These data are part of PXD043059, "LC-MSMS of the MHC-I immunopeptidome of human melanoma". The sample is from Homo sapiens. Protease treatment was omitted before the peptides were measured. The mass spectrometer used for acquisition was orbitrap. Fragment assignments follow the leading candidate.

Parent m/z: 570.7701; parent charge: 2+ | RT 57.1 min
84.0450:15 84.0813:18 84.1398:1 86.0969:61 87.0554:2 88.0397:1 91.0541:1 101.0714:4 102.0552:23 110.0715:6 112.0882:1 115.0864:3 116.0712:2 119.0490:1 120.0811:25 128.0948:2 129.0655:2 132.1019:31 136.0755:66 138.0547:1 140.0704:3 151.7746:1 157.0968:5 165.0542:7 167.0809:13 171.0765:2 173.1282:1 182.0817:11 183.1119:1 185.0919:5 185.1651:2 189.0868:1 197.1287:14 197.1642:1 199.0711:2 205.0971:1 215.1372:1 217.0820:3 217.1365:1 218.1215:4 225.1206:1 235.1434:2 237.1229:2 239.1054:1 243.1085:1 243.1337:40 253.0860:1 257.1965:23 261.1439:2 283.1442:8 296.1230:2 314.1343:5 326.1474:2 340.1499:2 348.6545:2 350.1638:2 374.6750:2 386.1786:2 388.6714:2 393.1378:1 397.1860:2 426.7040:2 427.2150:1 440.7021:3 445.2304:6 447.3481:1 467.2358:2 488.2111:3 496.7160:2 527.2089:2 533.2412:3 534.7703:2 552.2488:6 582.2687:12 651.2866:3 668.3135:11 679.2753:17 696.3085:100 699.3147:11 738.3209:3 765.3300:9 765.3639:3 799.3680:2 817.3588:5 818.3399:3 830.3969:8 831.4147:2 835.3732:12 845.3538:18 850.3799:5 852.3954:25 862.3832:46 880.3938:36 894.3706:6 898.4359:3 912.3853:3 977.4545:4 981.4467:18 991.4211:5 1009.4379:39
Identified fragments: [(132.10, "y1"), (261.14, "y2"), (445.23, "y4"), (830.40, "y7"), (977.45, "y8"), (467.24, "b3"), (582.27, "b4"), (696.31, "b5"), (348.65, "b5++"), (397.19, "b6++"), (880.39, "b7"), (440.70, "b7++"), (1009.44, "b8"), (243.13, "y2-H2O"), (427.22, "y4-H2O"), (679.28, "b5-NH3"), (340.15, "b5-NH3++"), (388.67, "b6-NH3++"), (862.38, "b7-H2O"), (991.42, "b8-H2O"), (496.72, "b8-NH3++"), (283.14, "a2"), (668.31, "a5"), (852.40, "a7"), (981.45, "a8"), (157.10, "internal PS-CO"), (167.08, "internal PS-H2O"), (185.09, "internal PS"), (189.09, "internal SE-CO"), (199.07, "internal SE-H2O"), (217.08, "internal SE"), (296.12, "internal PSE-H2O"), (314.13, "internal PSE"), (386.18, "internal RDN"), (84.05, "imm(E-H2O)"), (86.10, "imm(L/I)"), (87.06, "imm(N)"), (88.04, "imm(D)"), (102.06, "imm(E)"), (112.09, "imm(R-NH3)"), (120.08, "imm(F)"), (136.08, "imm(Y)")]
Potential peptides:
- YFRDNPSEL, 99%
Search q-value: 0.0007; Taxon: Homo sapiens; Observed mass: 1139.526 Da; Residues whose order the peaks leave open: none